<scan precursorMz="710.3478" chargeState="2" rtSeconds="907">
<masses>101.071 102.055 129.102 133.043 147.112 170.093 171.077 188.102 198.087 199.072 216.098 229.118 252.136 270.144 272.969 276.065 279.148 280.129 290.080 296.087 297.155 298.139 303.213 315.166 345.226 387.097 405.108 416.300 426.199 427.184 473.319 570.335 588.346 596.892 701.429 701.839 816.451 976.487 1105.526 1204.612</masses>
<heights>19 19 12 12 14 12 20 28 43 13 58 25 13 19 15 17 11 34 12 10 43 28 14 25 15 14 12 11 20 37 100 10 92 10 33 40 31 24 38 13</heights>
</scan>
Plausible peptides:
1. QSVEC(cam)DIN(deam)GLRK 0.99
Mods: carbamidomethylation on C5 and deamidation on N8 | Elemental formula: C57H98N18O22S | Monoisotopic mass: 1418.6824 Da | Error: -0.9 ppm | Bonds covered: 10 of 11 | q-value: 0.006 | Neutral mass: 1418.681 Da
Peak annotations: 473.32 y4, 588.35 y5, 216.10 b2, 198.09 b2-18, 297.16 b3-18, 701.84 prec-17^2, 1105.53 y9, 427.18 b4-17, 701.43 y6, 816.45 y7, 188.10 a2, 298.14 b3-17, 315.17 b3, 229.12 int(VE), 976.49 y8, 426.20 b4-18, 101.07 a1, 102.06 imm(E), 276.07 int(C(cam)D), 303.21 y2, 387.10 int(EC(cam)D-18), 147.11 y1, 199.07 b2-17, 405.11 int(EC(cam)D), 290.08 int(EC(cam)), 133.04 imm(C(cam)), 129.10 y1-18, 416.30 y3

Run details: Sample origin: Xenopus laevis. Recorded for this sample: material: egg extract replicating chromatin; fraction: band 09. Enzyme used for proteolysis: trypsin. These spectra were measured on Orbitrap Fusion Lumos.